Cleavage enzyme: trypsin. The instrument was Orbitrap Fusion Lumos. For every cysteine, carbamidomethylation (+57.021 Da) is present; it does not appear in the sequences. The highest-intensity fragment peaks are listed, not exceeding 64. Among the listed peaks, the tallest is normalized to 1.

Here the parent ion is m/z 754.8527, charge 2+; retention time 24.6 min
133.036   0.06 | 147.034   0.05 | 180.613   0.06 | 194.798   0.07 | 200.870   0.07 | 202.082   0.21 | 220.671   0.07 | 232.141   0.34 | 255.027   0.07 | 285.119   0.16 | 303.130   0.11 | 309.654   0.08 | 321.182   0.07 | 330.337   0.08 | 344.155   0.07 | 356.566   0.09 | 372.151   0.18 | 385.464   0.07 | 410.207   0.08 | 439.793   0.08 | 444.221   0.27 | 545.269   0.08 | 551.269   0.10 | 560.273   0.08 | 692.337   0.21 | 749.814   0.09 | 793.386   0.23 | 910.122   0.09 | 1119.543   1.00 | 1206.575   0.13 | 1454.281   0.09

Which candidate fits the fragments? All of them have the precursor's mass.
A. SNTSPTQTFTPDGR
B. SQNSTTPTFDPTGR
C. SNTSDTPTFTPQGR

SNTSPTQTFTPDGR (A). Tally of matched b and y ions: 10 for A, 4 for B and 6 for C.

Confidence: 0.99
Peak assignments:
202.082: b2
232.141: y2
285.119: b3-H2O
303.130: b3
372.151: b4-H2O
444.221: y4
545.269: y5
551.269: y10-H2O^2
560.273: y10^2
692.337: y6
793.386: y7
1119.543: y10
1206.575: y11